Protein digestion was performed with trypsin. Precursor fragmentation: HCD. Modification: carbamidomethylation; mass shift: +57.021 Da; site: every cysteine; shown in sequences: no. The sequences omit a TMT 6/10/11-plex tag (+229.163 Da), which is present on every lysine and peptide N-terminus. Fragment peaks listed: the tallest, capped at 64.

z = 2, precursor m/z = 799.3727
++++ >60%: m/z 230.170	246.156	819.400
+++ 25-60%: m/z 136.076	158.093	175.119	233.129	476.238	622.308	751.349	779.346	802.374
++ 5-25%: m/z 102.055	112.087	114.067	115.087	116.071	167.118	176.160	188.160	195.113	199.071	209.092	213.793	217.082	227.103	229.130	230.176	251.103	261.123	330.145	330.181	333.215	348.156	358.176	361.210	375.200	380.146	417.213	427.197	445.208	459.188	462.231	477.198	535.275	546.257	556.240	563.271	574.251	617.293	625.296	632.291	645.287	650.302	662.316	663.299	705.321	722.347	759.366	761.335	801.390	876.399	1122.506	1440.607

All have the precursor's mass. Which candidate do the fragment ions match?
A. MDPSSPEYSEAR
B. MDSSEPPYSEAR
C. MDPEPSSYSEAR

B
How many b and y ions does each candidate match? 8 for A, 14 for B and 8 for C.

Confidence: confident, 99%
Peaks accounted for: 102.055 Imm-E, 112.087 Imm-R-NH3, 136.076 Imm-Y, 158.093 y1-NH3, 167.118 internal PP-CO, 175.119 y1, 195.113 internal PP, 199.071 internal SE-H2O, 209.092 internal EP-H2O, 217.082 internal SE, 227.103 internal EP, 229.130 y2-NH3, 230.170 cleaved tag, 233.129 internal PY-CO, 246.156 y2, 251.103 internal YS, 261.123 internal PY, 330.145 internal PYS-H2O, 333.215 a1, 348.156 internal PYS, 358.176 y3-NH3, 361.210 b1, 375.200 y3, 380.146 internal YSE, 445.208 y4-NH3, 462.231 y4, 476.238 b2, 477.198 internal PYSE, 535.275 a3, 563.271 b3, 574.251 internal PPYSE, 622.308 a4, 625.296 y5, 632.291 b4-H2O, 645.287 internal PPYSEA, 650.302 b4, 705.321 y6-NH3, 722.347 y6, 751.349 a5, 761.335 b5-H2O, 779.346 b5, 801.390 y7-H2O, 802.374 y7-NH3, 819.400 y7, 876.399 b6, 1122.506 y10